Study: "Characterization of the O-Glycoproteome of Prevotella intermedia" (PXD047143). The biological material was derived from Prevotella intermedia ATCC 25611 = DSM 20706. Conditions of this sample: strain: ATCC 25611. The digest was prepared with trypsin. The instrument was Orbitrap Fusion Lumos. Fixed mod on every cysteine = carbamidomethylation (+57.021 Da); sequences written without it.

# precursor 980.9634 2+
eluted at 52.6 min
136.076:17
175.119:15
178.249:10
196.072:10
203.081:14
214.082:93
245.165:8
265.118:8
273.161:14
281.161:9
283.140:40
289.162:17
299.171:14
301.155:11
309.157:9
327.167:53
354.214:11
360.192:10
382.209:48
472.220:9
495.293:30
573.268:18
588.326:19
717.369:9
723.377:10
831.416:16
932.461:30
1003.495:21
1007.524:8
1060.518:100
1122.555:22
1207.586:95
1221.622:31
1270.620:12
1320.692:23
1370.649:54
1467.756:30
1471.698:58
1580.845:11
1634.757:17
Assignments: 175.12 = y1 | 289.16 = y2 | 588.33 = y4 | 717.37 = y5 | 831.42 = y6 | 932.46 = y7 | 1003.50 = y8 | 1060.52 = y9 | 1207.59 = y10 | 1370.65 = y11 | 1471.70 = y12 | 1634.76 = y13 | 214.08 = b2 | 327.17 = b3 | 196.07 = b2-H2O | 309.16 = b3-H2O | 472.22 = b4-H2O | 573.27 = b5-H2O | 299.17 = a3 | 265.12 = internal YT | 136.08 = imm. Y
Putative peptide: (+42.01)-GNLYTYFGATNEWINR
P(correct): 70%
Precursor neutral mass: 1959.912 Da